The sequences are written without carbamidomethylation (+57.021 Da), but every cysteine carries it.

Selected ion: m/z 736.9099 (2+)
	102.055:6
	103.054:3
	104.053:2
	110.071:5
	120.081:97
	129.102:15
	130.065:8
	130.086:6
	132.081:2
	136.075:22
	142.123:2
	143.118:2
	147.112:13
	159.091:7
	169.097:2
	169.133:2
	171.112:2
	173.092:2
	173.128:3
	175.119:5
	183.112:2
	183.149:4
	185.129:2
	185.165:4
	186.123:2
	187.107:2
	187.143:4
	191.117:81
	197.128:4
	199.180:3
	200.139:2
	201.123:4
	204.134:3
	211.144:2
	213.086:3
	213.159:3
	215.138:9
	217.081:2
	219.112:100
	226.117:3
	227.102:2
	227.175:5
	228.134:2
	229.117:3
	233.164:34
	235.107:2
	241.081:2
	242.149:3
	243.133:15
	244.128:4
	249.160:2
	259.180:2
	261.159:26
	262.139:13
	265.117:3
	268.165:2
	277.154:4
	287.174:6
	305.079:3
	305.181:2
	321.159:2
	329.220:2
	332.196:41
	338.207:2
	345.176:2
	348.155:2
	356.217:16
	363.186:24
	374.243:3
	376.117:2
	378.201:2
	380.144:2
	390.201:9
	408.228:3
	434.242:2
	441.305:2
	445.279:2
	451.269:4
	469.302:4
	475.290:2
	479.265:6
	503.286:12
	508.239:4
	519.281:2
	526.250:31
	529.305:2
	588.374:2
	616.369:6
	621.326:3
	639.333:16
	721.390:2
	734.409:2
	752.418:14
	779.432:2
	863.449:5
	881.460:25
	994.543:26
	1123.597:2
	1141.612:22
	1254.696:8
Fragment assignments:
147.112  y1 +K
262.139  y2 +D
363.186  y3 +T
526.250  y4 +Y
639.333  y5 +L
752.418  y6 +L
881.460  y7 +E
994.543  y8 +I
1141.612  y9 +F
1254.696  y10 +L
219.112  b2 +AF
332.196  b3 +L
479.265  b4 +F
721.390  b6 +IE
129.102  y1-H2O
130.086  y1-NH3
244.128  y2-H2O
345.176  y3-H2O
508.239  y4-H2O
621.326  y5-H2O
734.409  y6-H2O
863.449  y7-H2O
1123.597  y9-H2O
191.117  a2
451.269  a4
199.180  internal LL-CO
215.138  internal IE-CO
217.081  internal TD
227.175  internal LL
233.164  internal FL-CO
243.133  internal IE
249.160  internal LY-CO
261.159  internal FL
265.117  internal YT
277.154  internal LY
338.207  internal IEL-H2O
356.217  internal IEL
374.243  internal LFI
378.201  internal LYT
380.144  internal YTD
390.201  internal FIE
408.228  internal FLF
469.302  internal IELL
503.286  internal LFIE
519.281  internal ELLY
102.055  Imm-E
120.081  Imm-F
136.075  Imm-Y
Plausible peptides: {"AFLFIELLYTDK": "good, 90%"}
Calculated monoisotopic mass: 1471.7963 Da
Cleavages seen: 10 of 11
Measured neutral mass: 1471.805 Da
Residues whose order the peaks leave open: A1-F2

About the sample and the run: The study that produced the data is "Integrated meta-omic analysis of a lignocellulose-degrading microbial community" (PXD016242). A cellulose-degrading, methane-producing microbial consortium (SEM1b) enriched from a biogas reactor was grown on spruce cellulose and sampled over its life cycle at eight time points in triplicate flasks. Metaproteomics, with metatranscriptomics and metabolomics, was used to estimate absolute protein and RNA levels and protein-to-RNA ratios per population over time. Sample details: organism: SEM1b microbial consortium (Ruminiclostridium thermocellum, Coprothermobacter proteolyticus, Methanothermobacter thermautotrophicus and others); material: cells from culture; medium: spruce cellulose medium; time: 18 h. The peptides come from proteins digested with trypsin. The peptide ions were fragmented by HCD; the mass spectrometer was Q Exactive.